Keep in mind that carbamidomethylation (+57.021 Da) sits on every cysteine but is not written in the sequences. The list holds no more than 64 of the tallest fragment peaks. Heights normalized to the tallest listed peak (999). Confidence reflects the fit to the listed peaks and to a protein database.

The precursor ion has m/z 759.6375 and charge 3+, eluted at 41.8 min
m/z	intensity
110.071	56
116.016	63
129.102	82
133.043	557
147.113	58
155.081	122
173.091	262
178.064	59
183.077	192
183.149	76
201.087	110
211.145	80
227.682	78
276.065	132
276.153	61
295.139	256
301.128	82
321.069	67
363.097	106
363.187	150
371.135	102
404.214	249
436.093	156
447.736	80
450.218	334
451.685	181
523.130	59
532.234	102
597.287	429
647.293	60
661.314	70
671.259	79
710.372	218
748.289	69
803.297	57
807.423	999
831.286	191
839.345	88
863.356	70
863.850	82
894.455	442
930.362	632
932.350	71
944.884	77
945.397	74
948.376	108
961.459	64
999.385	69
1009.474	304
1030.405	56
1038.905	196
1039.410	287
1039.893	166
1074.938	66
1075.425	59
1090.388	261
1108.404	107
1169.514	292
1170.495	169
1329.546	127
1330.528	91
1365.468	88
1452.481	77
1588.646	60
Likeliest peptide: EAGMYHCVCCDSPLFSSEK
Conf.: 99%
Not ruled out: -
Modified residues: only the fixed ones
Chemical formula: C94H141N25O33S4
Mass error: -4.4 ppm
Bond coverage: 15 of 18
Protein: Methionine-R-sulfoxide reductase B2, mitochondrial (MSRB2, Q9Y3D2)
Observed mass: 2275.891 Da
Fragment ions:
y7 807.423
b8-H2O 930.362
Imm-C(cam) 133.043
y8 894.455
y5 597.287
y4 450.218
y9 1009.474
y10 1169.514
y17++ iso1 1039.410
a2 173.091
b9-H2O 1090.388
y7++ 404.214
y6 710.372
y17++ 1038.905
b2-H2O 183.077
b7-H2O 831.286
internal-CCD 436.093
y3 363.187
internal-CD 276.065
y11 1329.546
b2 201.087
b8 948.376
b9 1108.404
internal-CDS 363.097
b4-H2O 371.135
internal-YH 301.128
y1-H2O 129.102
y8++ 447.736
internal-PL 211.145
b6-H2O 671.259
y15++ 944.884
b12-H2O 1452.481
internal-PL-CO 183.149
y14++ 863.356
internal-PLFSSE 661.314
internal-CC 321.069
y2 276.153
y13 1588.646
internal-CCDS 523.130
y1 147.113
y17-NH3++ 1030.405
Imm-H 110.071

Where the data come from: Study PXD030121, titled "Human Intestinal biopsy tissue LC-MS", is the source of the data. Material from Homo sapiens was analysed. Sample details: material: colon biopsy tissue; clinical group: severe ulcerative colitis; treatment: none (no infliximab history). Proteolysis was carried out with trypsin. Fragmentation was carried out by HCD, with Orbitrap Exploris 480 as the instrument.